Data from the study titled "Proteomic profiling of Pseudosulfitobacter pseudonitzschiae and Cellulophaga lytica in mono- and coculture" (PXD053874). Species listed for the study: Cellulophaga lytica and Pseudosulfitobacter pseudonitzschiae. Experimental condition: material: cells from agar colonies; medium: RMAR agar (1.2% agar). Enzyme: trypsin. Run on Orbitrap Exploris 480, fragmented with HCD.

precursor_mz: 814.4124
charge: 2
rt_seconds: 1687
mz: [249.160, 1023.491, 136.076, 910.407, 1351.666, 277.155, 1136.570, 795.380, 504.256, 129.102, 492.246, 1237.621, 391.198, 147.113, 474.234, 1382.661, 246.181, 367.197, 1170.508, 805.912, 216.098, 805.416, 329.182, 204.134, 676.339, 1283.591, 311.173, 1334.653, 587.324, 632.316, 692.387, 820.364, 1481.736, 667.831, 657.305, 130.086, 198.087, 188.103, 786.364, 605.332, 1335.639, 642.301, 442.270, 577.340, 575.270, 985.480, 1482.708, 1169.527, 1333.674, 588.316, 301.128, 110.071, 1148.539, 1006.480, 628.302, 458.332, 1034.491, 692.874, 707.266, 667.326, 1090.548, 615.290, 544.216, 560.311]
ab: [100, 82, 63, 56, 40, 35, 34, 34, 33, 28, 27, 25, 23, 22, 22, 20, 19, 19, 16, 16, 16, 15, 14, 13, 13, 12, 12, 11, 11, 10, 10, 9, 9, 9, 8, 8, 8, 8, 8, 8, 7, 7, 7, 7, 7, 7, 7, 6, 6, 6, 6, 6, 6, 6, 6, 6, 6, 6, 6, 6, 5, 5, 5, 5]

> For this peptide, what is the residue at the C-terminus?
K, that is, lysine.

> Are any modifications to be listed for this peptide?
The answer is no.

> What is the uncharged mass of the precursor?
Using (m/z − 1.00728) × 2, the mass is 1626.810 Da.

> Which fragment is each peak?
y1 +K 147.113
y2 +G 204.134
y3 +Y 367.197
y4 +H 504.256
y5 +Q 632.316
y6 +Y 795.380
y7 +D 910.407
y8 +I 1023.491
y9 +L 1136.570
y10 +T 1237.621
y11 +N 1351.666
y11(2+) 676.339
b2 +YI 277.155
b3 +N 391.198
b4 +T 492.246
b5 +L 605.332
y1-H2O 129.102
y1-NH3 130.086
y5-NH3 615.290
y11-H2O(2+) 667.326
b4-H2O 474.234
b5-H2O 587.324
a2 249.160
int NT-CO 188.103
int NT-H2O 198.087
int NT 216.098
int HY 301.128
int INT-H2O 311.173
int INT 329.182
int INTL 442.270
int DYQH 544.216
immonium H 110.071
immonium Y 136.076
y11-H2O(2+)+i 667.831

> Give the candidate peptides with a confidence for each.
YINTLIDYQHYGK
Reliability: confident
Competing matches: none found

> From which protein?
Peptidase M23 (Celly_0022, F0RFB5, Cellulophaga lytica), residues 276 to 288.